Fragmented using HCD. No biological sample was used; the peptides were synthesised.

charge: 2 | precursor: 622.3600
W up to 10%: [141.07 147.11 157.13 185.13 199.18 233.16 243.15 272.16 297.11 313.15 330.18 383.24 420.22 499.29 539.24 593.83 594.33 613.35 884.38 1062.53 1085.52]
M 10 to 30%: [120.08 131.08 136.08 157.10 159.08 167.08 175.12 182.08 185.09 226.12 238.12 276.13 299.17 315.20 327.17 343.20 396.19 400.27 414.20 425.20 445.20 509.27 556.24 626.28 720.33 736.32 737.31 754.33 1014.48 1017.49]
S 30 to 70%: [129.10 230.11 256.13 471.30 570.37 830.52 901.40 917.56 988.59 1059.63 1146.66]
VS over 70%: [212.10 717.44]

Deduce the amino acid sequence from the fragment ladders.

Taking the precursor at m/z 622.3600 with its charge of 2+, we get a neutral mass of 1242.705 Da.

y-ion ladder, read starting at the C-terminus, from H2O plus a proton (19.018):
y1 175.12: +156.10 = R
y3 400.27: +225.15 = perhaps K + P (order unknown)
y4 471.30: +71.03 = A
y5 570.37: +99.07 = V
y6 717.44: +147.07 = F
y7 830.52: +113.08 = L/I
y8 917.56: +87.04 = S
y9 988.59: +71.03 = A
y10 1059.63: +71.04 = A
y11 1146.66: +87.03 = S
Interval from the last y ion to the full peptide (MH+): 97.05 = P

Reading from the N-terminal end, the b series starts at a proton (1.007):
b2 185.09: +184.08 = perhaps P + S (order unknown)
b3 256.13: +71.04 = A
b4 327.17: +71.04 = A
b5 414.20: +87.03 = S

These singly charged ions give only part of the sequence: PSAASLFVA(225.15 Da)R. Read L as L or I.

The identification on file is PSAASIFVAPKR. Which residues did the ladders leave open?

Gap 225.15 -> PK (225.148)
Whole peptide: calculated 1242.708 Da, measured 1242.705.

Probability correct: 0.99
Peak annotations: y6 (717.44) | internal SAA-18 (212.10) | y8 (917.56) | internal SAA (230.11) | b3 (256.13) | y7 (830.52) | y4 (471.30) | y11 (1146.66) | y9 (988.59) | y10 (1059.63) | y5 (570.37) | b3-18 (238.12) | b4 (327.17) | b2 (185.09) | y1 (175.12) | b2-18 (167.08) | y3 (400.27) | b5-18 (396.19) | imm(F) (120.08) | b5 (414.20) | internal SA (159.08) | a2 (157.10) | internal AASI (343.20) | a4 (299.17) | b6-18 (509.27) | internal SA-28 (131.08) | internal SA-18 (141.07) | internal ASI (272.16) | precursor-18^2 (613.35) | y3-17 (383.24)